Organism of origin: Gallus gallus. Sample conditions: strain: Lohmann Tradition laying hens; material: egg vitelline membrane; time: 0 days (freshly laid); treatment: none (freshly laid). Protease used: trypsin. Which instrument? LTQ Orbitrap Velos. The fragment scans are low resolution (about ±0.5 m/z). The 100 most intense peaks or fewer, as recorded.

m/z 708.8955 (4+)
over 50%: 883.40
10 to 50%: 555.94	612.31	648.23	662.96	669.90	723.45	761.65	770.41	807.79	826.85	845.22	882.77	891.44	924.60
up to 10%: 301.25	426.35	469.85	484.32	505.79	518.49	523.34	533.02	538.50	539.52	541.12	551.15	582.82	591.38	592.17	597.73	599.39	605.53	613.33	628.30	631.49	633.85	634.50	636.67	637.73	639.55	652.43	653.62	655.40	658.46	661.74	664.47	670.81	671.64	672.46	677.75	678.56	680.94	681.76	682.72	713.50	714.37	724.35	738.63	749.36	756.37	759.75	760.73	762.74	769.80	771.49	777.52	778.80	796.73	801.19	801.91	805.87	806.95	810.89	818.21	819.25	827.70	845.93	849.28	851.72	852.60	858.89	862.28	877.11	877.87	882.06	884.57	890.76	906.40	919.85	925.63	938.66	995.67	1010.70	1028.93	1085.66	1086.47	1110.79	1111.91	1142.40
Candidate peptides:
1) SVNIHLLFKELLSDITASKANYSLR, probability 99%
PTMs: none
Theoretical neutral mass: 2831.5545 Da
Bonds covered: 12 of 24
Neutral mass: 2831.553 Da
Order not shown by the fragments: S1-N3, I4-L6, L12-S13, T16-K19, N21-R25
Annotated peaks:
* 652.43 = y5
* 723.45 = y6
* 555.94 = y10(2+)
* 612.31 = y11(2+)
* 669.90 = y12(2+)
* 826.85 = y15(2+)
* 891.44 = y16(2+)
* 845.22 = y22(3+)
* 301.25 = b3
* 664.47 = b6
* 777.52 = b7
* 924.60 = b8
* 648.23 = b11(2+)
* 761.65 = y20(3+) or y14-17(2+)
* 724.35 = y6 M+1
* 925.63 = b8 M+1